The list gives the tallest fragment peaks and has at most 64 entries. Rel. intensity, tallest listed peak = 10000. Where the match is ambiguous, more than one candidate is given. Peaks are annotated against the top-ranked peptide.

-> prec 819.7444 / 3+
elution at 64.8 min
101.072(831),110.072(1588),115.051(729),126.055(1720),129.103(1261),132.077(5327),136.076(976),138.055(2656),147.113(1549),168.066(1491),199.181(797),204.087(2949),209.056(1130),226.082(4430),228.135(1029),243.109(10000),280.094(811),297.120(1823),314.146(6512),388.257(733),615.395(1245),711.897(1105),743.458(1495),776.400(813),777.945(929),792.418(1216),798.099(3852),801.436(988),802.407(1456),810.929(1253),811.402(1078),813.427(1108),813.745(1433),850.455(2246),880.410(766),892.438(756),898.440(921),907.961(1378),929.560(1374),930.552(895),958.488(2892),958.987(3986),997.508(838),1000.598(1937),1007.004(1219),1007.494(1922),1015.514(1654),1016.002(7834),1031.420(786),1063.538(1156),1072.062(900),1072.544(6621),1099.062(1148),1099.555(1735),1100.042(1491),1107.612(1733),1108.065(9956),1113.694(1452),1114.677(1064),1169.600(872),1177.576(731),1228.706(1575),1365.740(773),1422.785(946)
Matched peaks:
101.072  imm. Q
110.072  imm. H
129.103  y(1)-H2O
136.076  imm. Y
147.113  y(1)
226.082  b(2)-NH3
228.135  internal-VQ
243.109  b(2)
297.120  b(3)-NH3
314.146  b(3)
615.395  y(5)
711.897  y(13)(2+)
743.458  y(6)
813.745  precursor-H2O(3+)
850.455  y(15)(2+)
907.961  y(16)(2+)
929.560  y(8)
958.488  y(17)(2+)
958.987  y(17)(2+) isotope
1000.598  y(9)
1007.004  y(18)-H2O(2+)
1007.494  y(18)-NH3(2+)
1016.002  y(18)(2+)
1063.538  y(19)-H2O(2+)
1072.544  y(19)(2+)
1099.062  y(20)-H2O(2+)
1099.555  y(20)-NH3(2+)
1108.065  y(20)(2+)
1113.694  y(10)
1228.706  y(11)
1365.740  y(12)
1422.785  y(13)
Putative peptide: NQALN[Deamidated]TDNYGHDLASVQALQRK
Certainty: very high, 98%
Modifications: deamidation on N5 | Theoretical neutral mass: 2456.2044 Da | Precursor mass error: +2.8 ppm | Explained intensity: 66% | Observed mass: 2456.211 Da | Stretches of unproven order: N1-Q2, N8-Y9, S15-V16, A18-R21

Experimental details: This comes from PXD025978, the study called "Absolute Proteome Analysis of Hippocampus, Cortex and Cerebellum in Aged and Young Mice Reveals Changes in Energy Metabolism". The sample is from Mus musculus. Sample conditions: strain: C57BL/10J; extract: SDS lysate, MED FASP LysC and trypsin digest. The protease here was trypsin. Fragmentation: HCD; instrument: Q Exactive HF.